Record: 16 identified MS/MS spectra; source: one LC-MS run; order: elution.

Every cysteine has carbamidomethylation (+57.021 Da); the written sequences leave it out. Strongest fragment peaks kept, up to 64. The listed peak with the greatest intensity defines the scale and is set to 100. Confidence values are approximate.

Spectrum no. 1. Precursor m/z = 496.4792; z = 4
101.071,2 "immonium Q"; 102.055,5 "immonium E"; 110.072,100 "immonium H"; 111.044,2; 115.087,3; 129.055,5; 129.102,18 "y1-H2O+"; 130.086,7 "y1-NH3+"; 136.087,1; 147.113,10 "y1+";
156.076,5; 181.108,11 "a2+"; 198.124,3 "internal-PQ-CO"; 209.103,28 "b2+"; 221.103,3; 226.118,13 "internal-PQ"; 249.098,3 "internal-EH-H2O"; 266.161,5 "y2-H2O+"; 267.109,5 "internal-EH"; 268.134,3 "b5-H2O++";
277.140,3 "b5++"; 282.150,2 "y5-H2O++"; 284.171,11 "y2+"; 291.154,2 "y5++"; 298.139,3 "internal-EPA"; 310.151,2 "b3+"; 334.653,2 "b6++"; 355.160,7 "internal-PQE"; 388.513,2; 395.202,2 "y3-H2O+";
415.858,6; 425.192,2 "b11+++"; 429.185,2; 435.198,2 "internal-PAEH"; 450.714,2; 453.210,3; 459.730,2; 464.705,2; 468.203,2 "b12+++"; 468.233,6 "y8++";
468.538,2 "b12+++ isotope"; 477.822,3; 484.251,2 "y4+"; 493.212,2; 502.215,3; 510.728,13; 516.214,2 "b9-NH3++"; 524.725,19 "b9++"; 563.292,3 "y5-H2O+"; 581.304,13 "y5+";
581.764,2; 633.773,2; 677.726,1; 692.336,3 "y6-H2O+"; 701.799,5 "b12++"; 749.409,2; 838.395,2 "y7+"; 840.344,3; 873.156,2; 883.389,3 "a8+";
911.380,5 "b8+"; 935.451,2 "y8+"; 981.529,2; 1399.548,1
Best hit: HATKDDNEHPQEPAEHK
Certainty: 0.99
Alternative assignments: nothing close
Error: -0.1 ppm
Share of listed intensity explained: 82%
Bond coverage: 12 of 16
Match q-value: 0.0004

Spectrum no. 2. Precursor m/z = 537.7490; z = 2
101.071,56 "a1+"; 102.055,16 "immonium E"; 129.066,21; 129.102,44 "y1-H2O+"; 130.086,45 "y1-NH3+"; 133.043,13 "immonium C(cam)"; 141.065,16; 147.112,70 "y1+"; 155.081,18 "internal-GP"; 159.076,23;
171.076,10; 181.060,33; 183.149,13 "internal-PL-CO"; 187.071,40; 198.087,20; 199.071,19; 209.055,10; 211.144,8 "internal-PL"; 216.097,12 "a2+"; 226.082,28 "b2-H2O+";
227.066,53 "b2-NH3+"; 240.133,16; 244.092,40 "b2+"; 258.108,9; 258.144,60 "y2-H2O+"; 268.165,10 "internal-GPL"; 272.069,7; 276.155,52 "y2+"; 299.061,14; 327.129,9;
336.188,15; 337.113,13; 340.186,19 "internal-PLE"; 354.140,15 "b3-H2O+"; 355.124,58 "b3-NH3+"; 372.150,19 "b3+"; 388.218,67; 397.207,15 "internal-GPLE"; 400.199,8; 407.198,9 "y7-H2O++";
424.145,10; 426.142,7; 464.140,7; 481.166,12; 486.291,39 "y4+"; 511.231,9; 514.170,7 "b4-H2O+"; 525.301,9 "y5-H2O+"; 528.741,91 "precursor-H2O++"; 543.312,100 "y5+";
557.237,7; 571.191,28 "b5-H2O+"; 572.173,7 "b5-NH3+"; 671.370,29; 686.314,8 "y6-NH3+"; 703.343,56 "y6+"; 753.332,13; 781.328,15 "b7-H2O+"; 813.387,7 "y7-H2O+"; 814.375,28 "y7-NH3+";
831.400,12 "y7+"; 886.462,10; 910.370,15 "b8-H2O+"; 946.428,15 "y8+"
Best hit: QDQCGPLEK
Certainty: 0.99
Alternative assignments: nothing close
Error: +2.1 ppm
Share of listed intensity explained: 71%
Bond coverage: 7 of 8
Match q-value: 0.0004

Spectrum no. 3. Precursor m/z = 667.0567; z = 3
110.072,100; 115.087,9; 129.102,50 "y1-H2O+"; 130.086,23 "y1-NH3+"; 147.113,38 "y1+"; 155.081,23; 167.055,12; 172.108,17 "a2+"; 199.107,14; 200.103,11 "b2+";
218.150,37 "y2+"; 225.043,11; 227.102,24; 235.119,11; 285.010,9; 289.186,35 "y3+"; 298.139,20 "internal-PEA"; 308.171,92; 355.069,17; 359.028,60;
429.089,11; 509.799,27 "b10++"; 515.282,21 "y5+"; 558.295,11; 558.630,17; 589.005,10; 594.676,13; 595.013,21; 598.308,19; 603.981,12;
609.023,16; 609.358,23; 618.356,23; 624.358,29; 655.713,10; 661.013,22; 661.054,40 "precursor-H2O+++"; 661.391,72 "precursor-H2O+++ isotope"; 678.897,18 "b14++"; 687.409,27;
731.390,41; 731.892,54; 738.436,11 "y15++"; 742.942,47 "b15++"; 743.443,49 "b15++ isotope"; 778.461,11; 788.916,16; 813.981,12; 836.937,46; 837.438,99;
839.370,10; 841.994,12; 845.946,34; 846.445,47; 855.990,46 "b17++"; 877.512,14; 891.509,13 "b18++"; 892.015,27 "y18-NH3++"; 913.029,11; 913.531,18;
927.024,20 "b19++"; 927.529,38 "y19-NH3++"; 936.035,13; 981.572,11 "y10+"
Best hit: QAPARPAVARPVAAKPEAAK
Certainty: 0.90
Alternative assignments: nothing close
Error: -0.2 ppm
Share of listed intensity explained: 38%
Bond coverage: 8 of 19
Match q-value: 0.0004

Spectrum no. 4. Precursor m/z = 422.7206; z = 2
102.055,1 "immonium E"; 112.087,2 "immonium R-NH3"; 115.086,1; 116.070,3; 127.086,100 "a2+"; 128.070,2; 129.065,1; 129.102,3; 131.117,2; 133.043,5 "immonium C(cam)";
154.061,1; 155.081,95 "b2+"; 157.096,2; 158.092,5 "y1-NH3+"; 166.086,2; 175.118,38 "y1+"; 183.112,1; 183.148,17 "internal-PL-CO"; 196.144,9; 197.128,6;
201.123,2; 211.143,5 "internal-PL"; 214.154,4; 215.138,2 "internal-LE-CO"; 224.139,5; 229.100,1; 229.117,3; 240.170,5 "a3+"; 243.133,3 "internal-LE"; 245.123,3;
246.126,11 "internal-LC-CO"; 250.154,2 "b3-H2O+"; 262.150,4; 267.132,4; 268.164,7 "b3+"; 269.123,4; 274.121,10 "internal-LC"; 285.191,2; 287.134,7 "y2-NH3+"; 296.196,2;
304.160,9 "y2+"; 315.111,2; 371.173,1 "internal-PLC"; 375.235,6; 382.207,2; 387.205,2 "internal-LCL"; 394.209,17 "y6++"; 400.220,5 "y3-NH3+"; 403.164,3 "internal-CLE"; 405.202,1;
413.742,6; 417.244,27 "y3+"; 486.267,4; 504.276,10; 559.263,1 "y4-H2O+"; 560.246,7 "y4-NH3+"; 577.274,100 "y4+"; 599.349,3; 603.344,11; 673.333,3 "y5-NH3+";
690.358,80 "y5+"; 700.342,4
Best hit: GPLCLER
Certainty: 0.99
Alternative assignments: nothing close
Error: -0.7 ppm
Share of listed intensity explained: 83%
Bond coverage: 6 of 6
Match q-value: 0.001

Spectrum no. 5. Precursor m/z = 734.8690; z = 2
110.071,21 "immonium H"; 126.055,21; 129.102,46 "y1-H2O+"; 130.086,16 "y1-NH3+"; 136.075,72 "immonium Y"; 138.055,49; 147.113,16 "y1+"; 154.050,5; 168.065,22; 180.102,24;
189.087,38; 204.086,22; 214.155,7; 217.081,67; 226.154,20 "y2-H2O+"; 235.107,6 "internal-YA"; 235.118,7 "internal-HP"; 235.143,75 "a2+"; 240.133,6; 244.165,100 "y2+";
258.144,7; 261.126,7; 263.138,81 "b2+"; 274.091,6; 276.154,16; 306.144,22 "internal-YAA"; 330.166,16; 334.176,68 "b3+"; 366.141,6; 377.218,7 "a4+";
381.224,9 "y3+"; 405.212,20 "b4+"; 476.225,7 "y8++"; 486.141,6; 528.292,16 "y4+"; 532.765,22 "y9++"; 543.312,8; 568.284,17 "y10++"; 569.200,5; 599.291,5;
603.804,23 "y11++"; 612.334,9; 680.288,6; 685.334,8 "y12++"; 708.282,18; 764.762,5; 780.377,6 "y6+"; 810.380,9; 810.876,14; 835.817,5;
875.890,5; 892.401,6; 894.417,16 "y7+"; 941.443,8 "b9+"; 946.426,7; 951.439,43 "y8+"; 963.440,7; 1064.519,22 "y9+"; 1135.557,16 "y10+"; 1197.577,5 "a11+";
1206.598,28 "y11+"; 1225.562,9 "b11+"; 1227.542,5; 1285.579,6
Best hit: VYAALGNHDFHPK
Certainty: 0.99
Alternative assignments: nothing close
Error: -1.7 ppm
Share of listed intensity explained: 65%
Bond coverage: 11 of 12
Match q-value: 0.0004

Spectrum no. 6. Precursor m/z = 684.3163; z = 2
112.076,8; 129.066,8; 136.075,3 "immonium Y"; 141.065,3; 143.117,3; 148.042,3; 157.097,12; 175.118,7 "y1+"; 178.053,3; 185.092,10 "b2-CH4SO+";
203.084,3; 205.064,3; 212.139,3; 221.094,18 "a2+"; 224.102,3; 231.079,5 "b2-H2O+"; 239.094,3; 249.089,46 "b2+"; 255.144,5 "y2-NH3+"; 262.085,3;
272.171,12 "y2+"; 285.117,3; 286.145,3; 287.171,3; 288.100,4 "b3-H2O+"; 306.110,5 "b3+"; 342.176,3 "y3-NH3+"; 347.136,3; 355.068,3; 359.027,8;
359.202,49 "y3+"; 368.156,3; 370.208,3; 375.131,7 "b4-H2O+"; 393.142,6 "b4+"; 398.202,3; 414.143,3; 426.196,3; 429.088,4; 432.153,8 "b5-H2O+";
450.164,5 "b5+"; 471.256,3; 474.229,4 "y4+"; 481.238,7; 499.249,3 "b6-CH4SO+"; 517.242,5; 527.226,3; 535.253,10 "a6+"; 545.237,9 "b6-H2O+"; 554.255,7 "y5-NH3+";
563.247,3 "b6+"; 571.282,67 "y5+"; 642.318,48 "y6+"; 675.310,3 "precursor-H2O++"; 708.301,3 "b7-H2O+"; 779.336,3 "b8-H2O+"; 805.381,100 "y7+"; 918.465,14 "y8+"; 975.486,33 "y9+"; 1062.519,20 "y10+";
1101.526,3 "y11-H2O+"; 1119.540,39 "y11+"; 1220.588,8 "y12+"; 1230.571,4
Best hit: M(+15.99)TGSGIYAPDSPR
Certainty: 0.99
Alternative assignments: nothing close
Error: -0.5 ppm
Share of listed intensity explained: 82%
Bond coverage: 12 of 12
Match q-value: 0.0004

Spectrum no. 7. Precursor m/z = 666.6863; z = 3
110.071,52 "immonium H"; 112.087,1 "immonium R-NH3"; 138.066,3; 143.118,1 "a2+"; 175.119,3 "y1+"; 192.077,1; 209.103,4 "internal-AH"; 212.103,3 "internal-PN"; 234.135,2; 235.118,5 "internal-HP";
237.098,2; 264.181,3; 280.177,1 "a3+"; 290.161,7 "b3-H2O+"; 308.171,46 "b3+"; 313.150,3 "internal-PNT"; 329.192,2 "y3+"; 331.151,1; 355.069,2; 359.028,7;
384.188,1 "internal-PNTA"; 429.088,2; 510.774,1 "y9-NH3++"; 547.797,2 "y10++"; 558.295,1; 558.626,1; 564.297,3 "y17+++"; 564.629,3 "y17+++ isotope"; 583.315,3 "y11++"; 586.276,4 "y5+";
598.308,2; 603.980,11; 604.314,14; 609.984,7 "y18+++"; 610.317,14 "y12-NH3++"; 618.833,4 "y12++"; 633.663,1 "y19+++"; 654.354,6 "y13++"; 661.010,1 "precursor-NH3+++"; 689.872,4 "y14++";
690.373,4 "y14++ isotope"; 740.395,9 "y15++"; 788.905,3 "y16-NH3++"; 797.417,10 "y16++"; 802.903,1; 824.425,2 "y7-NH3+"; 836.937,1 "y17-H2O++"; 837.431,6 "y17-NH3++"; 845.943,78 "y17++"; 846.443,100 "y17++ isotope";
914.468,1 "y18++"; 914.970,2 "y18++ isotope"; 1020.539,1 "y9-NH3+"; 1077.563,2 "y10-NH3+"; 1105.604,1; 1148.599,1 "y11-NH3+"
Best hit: VAHPNTAAAAGPVVRPCPGR
Certainty: 0.99
Alternative assignments: nothing close
Error: -0.3 ppm
Share of listed intensity explained: 88%
Bond coverage: 13 of 19
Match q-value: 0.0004

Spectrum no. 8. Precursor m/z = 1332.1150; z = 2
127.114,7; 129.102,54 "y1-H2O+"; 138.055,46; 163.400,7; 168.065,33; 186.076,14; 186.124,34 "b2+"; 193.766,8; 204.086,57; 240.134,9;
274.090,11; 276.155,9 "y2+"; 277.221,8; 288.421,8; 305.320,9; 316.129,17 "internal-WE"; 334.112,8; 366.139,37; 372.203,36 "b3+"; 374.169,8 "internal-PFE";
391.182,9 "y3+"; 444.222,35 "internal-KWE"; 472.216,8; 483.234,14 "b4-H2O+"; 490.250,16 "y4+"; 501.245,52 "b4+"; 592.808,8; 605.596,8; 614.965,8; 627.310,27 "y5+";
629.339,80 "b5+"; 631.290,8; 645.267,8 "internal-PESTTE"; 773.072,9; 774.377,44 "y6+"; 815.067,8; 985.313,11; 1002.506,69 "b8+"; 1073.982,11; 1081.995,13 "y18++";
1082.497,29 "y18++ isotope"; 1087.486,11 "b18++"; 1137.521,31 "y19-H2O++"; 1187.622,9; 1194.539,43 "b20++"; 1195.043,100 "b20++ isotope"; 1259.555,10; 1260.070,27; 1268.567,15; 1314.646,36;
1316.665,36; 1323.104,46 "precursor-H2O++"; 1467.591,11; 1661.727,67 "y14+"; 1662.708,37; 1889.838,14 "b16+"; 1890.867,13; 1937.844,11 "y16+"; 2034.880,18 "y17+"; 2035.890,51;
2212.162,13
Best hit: GKWEKPFEPESTTEQDFHVDEK
Certainty: 0.99
Alternative assignments: nothing close
Error: -1.2 ppm
Share of listed intensity explained: 60%
Bond coverage: 11 of 21
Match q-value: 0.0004

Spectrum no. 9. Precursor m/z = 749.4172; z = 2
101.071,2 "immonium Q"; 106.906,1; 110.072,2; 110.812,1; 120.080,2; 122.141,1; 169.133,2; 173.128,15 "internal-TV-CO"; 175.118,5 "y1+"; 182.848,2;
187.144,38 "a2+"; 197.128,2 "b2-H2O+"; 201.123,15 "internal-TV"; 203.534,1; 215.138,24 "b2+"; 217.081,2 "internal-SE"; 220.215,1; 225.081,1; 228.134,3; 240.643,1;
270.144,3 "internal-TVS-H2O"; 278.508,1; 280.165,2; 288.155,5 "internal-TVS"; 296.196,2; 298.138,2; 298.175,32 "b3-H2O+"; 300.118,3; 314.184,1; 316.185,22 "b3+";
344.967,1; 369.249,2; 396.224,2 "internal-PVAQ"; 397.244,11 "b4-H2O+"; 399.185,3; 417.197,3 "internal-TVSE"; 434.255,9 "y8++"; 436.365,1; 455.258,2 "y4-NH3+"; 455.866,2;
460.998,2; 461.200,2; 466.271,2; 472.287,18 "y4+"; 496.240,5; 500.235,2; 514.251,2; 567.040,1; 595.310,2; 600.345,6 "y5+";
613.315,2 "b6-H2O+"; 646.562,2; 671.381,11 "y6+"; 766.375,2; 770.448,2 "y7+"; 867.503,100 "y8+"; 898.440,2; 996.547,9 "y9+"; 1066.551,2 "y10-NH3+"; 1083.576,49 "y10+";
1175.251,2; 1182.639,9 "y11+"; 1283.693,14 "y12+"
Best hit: TITVSEPVAQPSIR
Certainty: 0.99
Alternative assignments: nothing close
Error: -0.0 ppm
Share of listed intensity explained: 86%
Bond coverage: 10 of 13
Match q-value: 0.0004

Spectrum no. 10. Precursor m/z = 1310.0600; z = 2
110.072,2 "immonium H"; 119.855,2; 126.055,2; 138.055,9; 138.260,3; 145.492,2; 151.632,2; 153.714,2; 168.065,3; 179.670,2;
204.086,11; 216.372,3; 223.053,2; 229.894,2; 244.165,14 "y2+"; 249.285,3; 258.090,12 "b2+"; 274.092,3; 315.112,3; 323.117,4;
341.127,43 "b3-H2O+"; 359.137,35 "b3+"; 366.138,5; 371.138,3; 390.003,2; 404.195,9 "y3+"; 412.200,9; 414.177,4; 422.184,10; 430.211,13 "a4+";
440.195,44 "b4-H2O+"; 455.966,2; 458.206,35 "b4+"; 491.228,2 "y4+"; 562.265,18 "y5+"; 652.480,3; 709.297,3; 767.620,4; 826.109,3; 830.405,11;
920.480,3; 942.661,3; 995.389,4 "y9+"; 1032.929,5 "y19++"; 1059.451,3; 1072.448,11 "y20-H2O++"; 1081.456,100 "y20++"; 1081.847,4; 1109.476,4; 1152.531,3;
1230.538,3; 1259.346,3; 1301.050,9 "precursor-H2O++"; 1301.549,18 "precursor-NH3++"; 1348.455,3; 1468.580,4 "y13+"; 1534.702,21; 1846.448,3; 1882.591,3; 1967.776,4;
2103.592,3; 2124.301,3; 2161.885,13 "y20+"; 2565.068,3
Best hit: CPTVPPGTFGHCAELCTGDASCPK
Certainty: 0.90
Alternative assignments: nothing close
Error: +1.2 ppm
Share of listed intensity explained: 68%
Bond coverage: 10 of 23
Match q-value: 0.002

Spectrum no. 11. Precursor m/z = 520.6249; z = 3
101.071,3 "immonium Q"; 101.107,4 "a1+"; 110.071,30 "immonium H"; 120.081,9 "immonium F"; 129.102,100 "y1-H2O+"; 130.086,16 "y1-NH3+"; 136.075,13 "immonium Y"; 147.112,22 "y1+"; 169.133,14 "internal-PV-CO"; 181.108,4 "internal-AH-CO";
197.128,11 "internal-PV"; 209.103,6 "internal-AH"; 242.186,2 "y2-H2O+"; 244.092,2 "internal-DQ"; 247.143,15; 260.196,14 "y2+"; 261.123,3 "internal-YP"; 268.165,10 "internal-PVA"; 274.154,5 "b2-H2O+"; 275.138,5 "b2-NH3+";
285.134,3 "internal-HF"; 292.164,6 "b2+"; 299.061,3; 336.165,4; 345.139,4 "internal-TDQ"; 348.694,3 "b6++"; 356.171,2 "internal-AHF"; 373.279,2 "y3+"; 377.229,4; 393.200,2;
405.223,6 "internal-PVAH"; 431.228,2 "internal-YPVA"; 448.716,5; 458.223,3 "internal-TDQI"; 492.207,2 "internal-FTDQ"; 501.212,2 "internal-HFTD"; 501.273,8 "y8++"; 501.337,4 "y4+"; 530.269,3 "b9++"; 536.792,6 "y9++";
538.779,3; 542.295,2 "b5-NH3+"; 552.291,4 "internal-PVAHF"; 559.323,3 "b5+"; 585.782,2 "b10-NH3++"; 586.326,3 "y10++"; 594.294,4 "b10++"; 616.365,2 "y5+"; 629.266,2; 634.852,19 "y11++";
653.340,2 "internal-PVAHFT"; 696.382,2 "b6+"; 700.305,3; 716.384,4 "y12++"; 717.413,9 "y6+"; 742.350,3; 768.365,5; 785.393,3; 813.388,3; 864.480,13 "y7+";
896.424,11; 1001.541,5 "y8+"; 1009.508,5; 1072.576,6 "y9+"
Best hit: KYPVAHFTDQILK
Certainty: 0.99
Alternative assignments: nothing close
Error: +1.3 ppm
Share of listed intensity explained: 85%
Bond coverage: 12 of 12
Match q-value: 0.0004

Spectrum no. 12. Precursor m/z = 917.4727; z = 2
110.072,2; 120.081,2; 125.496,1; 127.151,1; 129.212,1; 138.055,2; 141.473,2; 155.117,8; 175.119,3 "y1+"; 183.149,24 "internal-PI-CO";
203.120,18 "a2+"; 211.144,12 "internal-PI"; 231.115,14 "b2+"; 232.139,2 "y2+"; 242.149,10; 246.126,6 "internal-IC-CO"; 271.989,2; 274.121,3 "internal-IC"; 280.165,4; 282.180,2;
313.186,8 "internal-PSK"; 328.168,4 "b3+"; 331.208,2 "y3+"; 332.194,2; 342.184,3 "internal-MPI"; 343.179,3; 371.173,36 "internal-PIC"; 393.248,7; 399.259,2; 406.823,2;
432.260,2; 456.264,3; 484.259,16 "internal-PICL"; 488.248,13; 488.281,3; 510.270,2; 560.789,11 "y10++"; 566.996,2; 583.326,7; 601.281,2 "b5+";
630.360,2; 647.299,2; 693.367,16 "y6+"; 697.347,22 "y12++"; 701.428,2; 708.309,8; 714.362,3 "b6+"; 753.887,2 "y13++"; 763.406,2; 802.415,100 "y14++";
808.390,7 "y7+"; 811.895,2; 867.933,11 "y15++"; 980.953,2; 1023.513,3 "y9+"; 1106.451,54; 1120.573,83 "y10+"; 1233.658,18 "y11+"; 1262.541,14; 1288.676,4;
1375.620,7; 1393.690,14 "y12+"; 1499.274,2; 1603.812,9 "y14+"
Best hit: VMPICLPSKDYAQVGR
Certainty: 0.99
Alternative assignments: nothing close
Error: +1.7 ppm
Share of listed intensity explained: 71%
Bond coverage: 12 of 15
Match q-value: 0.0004

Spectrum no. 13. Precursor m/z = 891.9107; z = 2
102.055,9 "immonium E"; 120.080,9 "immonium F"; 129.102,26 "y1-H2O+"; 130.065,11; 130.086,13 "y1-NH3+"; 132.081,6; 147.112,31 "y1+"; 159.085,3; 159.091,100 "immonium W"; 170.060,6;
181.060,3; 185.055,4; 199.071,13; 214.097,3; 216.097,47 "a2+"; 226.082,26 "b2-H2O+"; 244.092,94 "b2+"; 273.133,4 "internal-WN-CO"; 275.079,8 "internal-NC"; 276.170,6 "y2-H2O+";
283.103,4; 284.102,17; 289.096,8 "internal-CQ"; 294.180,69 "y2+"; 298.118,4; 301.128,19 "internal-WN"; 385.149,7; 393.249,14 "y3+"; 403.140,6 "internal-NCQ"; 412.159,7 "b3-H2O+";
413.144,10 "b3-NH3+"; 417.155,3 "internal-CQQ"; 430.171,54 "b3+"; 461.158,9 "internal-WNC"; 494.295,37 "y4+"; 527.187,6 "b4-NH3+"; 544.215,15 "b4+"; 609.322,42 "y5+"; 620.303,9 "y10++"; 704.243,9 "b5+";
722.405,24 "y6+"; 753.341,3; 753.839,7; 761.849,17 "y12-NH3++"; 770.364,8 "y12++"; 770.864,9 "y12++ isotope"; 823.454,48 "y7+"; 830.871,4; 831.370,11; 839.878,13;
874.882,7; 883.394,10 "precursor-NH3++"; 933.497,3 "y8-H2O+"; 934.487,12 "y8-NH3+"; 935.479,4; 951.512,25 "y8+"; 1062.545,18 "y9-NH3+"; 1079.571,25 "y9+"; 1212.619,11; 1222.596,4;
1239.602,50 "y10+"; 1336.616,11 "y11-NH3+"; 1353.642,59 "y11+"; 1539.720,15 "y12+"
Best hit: NEWNCQQTLDTVFK
Certainty: 0.99
Alternative assignments: nothing close
Error: +1.4 ppm
Share of listed intensity explained: 88%
Bond coverage: 12 of 13
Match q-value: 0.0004

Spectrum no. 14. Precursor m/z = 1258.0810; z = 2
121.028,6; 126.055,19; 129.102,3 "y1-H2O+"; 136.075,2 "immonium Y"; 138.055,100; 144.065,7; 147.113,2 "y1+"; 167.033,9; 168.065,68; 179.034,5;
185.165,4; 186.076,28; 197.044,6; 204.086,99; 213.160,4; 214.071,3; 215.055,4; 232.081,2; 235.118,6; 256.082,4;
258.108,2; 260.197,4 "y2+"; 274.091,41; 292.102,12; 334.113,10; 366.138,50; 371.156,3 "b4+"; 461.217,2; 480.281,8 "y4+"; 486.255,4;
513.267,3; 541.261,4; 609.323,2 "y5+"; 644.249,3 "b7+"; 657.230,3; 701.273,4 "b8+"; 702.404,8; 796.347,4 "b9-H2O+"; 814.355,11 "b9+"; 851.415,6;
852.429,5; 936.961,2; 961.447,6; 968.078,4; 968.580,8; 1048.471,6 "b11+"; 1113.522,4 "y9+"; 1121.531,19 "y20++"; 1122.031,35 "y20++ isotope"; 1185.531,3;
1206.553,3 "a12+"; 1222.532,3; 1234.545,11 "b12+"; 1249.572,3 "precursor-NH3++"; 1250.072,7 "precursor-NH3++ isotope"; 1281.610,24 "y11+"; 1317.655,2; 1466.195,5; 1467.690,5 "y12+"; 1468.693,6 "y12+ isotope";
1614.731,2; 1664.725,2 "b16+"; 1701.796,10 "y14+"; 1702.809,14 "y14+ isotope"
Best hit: TGDPSGEGLPHWPAFDQNEGYLK
Certainty: 0.99
Alternative assignments: nothing close
Error: +0.9 ppm
Share of listed intensity explained: 26%
Bond coverage: 13 of 22
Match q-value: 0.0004

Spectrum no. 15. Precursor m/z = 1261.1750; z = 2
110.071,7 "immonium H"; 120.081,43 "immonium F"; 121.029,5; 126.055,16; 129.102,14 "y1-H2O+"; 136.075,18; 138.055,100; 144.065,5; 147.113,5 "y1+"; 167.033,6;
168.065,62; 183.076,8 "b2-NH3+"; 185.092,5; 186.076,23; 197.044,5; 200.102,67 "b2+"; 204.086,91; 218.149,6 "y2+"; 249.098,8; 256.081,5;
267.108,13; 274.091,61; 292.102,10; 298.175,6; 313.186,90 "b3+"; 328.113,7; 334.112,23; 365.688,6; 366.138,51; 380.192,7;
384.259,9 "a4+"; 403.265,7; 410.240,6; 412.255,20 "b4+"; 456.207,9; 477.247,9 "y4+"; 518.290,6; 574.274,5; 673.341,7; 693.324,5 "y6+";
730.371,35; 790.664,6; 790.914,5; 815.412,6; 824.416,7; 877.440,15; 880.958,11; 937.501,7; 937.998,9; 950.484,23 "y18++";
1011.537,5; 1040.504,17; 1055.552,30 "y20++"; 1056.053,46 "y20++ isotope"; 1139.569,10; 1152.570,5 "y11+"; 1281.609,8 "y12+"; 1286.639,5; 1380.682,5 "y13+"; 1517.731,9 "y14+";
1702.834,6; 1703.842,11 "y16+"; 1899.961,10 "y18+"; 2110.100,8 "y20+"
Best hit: AQLVPLPVSVHVEFAVAATDCVAK
Certainty: 0.99
Alternative assignments: nothing close
Error: -2.2 ppm
Share of listed intensity explained: 38%
Bond coverage: 13 of 23
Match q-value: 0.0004

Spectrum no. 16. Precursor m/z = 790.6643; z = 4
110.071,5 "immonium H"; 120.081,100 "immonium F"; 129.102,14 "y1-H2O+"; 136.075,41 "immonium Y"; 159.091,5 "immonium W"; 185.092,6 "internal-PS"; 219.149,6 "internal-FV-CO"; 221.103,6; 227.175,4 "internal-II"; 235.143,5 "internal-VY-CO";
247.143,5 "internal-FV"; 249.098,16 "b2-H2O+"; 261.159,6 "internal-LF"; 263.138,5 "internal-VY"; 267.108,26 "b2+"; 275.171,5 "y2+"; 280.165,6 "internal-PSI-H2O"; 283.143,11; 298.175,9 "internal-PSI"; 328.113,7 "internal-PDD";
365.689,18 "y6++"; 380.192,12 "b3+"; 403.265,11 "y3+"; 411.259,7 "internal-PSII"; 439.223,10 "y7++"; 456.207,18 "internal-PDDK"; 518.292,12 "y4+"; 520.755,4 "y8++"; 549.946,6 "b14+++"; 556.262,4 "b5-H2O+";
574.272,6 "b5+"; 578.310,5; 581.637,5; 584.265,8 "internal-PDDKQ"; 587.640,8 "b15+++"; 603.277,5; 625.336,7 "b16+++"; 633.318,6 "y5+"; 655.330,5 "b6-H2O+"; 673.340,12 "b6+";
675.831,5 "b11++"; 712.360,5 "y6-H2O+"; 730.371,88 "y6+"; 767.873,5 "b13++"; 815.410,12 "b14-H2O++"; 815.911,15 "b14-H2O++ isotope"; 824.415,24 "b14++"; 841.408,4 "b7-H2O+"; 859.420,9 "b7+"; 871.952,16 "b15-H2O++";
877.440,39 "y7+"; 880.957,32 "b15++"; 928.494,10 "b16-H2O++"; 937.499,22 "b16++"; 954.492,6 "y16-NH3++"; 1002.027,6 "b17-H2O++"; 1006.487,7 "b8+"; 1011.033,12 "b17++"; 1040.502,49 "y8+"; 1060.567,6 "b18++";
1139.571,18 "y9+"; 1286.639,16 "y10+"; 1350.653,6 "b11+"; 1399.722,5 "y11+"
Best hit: EHIGHVWFTKDPSIILFVYFPDDKQK
Certainty: 0.99
Alternative assignments: nothing close
Error: +1.6 ppm
Share of listed intensity explained: 96%
Bond coverage: 19 of 25
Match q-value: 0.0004

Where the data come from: organism=Equus caballus. Sample details: material: pregnant mare serum gonadotropin product; product: company D. Enzyme: trypsin. MS/MS acquired on Q Exactive.